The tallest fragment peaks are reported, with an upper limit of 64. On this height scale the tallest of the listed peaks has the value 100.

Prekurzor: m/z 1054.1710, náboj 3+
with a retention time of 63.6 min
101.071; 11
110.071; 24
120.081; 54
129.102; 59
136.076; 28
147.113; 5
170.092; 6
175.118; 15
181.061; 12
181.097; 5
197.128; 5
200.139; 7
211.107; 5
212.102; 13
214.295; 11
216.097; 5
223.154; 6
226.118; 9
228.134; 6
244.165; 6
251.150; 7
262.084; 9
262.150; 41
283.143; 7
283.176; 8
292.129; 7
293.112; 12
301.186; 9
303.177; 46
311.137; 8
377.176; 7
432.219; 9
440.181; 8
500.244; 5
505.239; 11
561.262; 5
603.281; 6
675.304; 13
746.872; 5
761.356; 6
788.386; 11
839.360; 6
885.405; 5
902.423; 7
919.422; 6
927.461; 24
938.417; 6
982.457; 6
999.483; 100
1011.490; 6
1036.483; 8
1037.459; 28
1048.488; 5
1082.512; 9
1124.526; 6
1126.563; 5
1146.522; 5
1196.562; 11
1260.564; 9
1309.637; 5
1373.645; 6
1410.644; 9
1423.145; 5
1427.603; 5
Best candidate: QIHEEEIRELQSQISDTSVVLSM[Oxidation]DN[Deamidated]SR
Certainty: 90%
Alternative assignments: none in contention
Modified residues: oxidation on M23 and deamidation on N25 | Calculated monoisotopic mass: 3159.4990 Da | Protein match: Keratin, type II cytoskeletal 8 (Krt8, P11679) | Protein's organism: Mus musculus | Stretches of unproven order: I2-S12, Q13-I14, S15-T17, S18-V19, L21-D24
Marked peaks:
101.071; 11 a1
110.071; 24 immonium H
120.081; 54 n/a
129.102; 59 n/a
136.076; 28 n/a
147.113; 5 n/a
170.092; 6 n/a
175.118; 15 y1
181.061; 12 n/a
181.097; 5 n/a
197.128; 5 n/a
200.139; 7 n/a
211.107; 5 n/a
212.102; 13 n/a
214.295; 11 n/a
216.097; 5 n/a
223.154; 6 n/a
226.118; 9 n/a
228.134; 6 n/a
244.165; 6 n/a
251.150; 7 n/a
262.084; 9 n/a
262.150; 41 y2
283.143; 7 n/a
283.176; 8 n/a
292.129; 7 n/a
293.112; 12 n/a
301.186; 9 n/a
303.177; 46 n/a
311.137; 8 n/a
377.176; 7 y3
432.219; 9 n/a
440.181; 8 n/a
500.244; 5 n/a
505.239; 11 n/a
561.262; 5 n/a
603.281; 6 n/a
675.304; 13 n/a
746.872; 5 b12++
761.356; 6 n/a
788.386; 11 n/a
839.360; 6 y7
885.405; 5 n/a
902.423; 7 n/a
919.422; 6 n/a
927.461; 24 n/a
938.417; 6 y8
982.457; 6 n/a
999.483; 100 n/a
1011.490; 6 y26+++
1036.483; 8 n/a
1037.459; 28 n/a
1048.488; 5 parent-NH3+++
1082.512; 9 n/a
1124.526; 6 y10
1126.563; 5 n/a
1146.522; 5 n/a
1196.562; 11 n/a
1260.564; 9 n/a
1309.637; 5 n/a
1373.645; 6 n/a
1410.644; 9 n/a
1423.145; 5 n/a
1427.603; 5 y13

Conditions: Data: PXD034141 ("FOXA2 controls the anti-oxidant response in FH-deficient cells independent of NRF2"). The sample originates from Mus musculus. The sample: strain: Fh1fl/fl cell line; material: cells; genotype: wild type (Fh1 floxed); time: 48 hours culture; extract: RIME immunoprecipitation, on-bead tryptic digest. The protein sample was treated with trypsin for digestion. Data were collected with HCD fragmentation on Q Exactive HF.